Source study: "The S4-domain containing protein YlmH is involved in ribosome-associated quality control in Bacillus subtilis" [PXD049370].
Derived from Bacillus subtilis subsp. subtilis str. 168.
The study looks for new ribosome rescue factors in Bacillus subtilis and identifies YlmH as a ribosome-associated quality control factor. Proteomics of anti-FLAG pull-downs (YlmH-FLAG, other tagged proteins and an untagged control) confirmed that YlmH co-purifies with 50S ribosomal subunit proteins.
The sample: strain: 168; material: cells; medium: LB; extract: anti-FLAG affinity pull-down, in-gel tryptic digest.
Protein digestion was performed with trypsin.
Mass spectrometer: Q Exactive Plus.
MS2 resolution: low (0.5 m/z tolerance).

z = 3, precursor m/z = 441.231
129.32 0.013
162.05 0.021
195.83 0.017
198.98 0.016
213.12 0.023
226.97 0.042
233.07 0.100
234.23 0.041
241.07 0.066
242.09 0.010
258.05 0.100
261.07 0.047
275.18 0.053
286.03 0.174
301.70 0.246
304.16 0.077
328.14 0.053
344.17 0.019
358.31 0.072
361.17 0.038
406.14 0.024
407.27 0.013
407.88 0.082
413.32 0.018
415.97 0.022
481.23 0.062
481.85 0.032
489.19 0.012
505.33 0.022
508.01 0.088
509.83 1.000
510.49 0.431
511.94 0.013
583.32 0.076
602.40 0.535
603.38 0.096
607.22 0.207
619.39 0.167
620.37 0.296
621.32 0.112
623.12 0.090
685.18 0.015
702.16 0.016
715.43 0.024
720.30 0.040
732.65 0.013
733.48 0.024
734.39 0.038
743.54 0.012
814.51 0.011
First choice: [+42.0106]-NFGFVIPDDKK
How sure: 85%
Next best: none of these (15%)
PTMs: acetylation on the N-terminus
Calculated monoisotopic mass: 1320.6714 Da
Cleavages seen: 8 of 10
Measured neutral mass: 1320.671 Da
Assignments: 275.18 = y2, 505.33 = y4, 602.40 = y5, 301.70 = y5^2, 715.43 = y6, 358.31 = y6^2, 407.88 = y7^2, 481.23 = y8^2, 509.83 = y9^2, 583.32 = y10^2, 361.17 = b3, 508.01 = b4, 607.22 = b5, 720.30 = b6, 258.05 = y2-17, 286.03 = b2-18, 603.38 = y5 iso1